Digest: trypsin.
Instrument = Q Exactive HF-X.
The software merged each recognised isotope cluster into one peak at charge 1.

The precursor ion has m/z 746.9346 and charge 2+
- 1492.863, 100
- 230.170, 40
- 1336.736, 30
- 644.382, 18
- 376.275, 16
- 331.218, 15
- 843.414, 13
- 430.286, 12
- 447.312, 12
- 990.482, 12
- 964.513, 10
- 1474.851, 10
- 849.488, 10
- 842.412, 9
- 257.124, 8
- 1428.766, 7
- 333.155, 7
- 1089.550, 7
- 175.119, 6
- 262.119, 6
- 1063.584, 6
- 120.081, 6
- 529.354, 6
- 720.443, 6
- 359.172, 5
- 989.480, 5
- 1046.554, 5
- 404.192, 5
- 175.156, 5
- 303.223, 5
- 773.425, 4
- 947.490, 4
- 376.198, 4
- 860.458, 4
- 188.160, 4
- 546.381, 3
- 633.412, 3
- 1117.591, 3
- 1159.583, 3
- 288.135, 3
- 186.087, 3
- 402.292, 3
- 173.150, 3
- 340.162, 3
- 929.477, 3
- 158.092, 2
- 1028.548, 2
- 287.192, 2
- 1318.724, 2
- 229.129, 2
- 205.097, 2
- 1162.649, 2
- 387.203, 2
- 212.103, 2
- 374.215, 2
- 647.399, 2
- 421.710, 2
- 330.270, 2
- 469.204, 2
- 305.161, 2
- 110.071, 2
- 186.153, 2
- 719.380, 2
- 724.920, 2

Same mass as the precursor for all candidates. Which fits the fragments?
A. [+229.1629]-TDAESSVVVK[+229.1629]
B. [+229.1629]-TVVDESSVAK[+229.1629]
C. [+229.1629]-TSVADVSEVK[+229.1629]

Option B, [+229.1629]-TVVDESSVAK[+229.1629].

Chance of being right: 0.99
Identified fragments: prec (1492.86), intact tag (230.17), b4 (644.38), y1 (376.28), b1 (331.22), b2 (430.29), y2 (447.31), y7 (964.51), y6 (849.49), y8 (1063.58), b3 (529.35), y5 (720.44), b8 (1046.55), a1 (303.22), b5 (773.43), b7 (947.49), b6 (860.46), y3 (546.38), y4 (633.41), b9 (1117.59), a2 (402.29), b7-18 (929.48), b8-18 (1028.55), y9 (1162.65)